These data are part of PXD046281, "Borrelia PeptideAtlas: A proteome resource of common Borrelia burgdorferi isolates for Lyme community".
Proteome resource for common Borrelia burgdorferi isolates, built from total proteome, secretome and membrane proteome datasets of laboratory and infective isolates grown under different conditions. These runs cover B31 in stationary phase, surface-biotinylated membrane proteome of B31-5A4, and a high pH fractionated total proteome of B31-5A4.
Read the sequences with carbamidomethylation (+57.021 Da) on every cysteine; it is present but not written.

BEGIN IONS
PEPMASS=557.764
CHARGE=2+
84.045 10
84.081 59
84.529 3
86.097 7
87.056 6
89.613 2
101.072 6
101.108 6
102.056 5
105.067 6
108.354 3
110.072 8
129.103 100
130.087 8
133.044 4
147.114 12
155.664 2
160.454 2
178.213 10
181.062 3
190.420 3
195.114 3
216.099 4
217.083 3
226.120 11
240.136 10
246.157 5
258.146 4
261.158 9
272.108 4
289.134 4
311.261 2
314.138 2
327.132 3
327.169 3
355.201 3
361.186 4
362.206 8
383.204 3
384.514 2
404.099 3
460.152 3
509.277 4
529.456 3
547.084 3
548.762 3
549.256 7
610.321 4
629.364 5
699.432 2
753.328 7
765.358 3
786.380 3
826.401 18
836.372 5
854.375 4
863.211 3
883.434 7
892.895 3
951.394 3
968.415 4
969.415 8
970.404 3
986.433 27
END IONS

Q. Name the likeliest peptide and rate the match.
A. KCSETFTNK 0.99

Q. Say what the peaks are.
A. 84.045 imm E-H2O | 84.081 imm K-NH3 | 87.056 imm N | 101.108 a1 | 102.056 imm E | 129.103 y1-H2O | 130.087 y1-NH3 | 133.044 imm C(cam) | 147.114 y1 | 261.158 y2 | 272.108 b2-NH3 | 289.134 b2 | 361.186 y6-H2O++ | 362.206 y3 | 509.277 y4 | 548.762 p-H2O++ | 549.256 p-NH3++ | 610.321 y5 | 753.328 b6 | 826.401 y7 | 836.372 b7-H2O | 854.375 b7 | 951.394 b8-NH3 | 968.415 b8 | 969.415 y8-NH3 | 970.404 y8-NH3 isotope | 986.433 y8

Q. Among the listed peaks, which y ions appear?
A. y1, y2, y3, y4, y5, y7 and y8.

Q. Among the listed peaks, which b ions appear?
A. b2, b6, b7 and b8.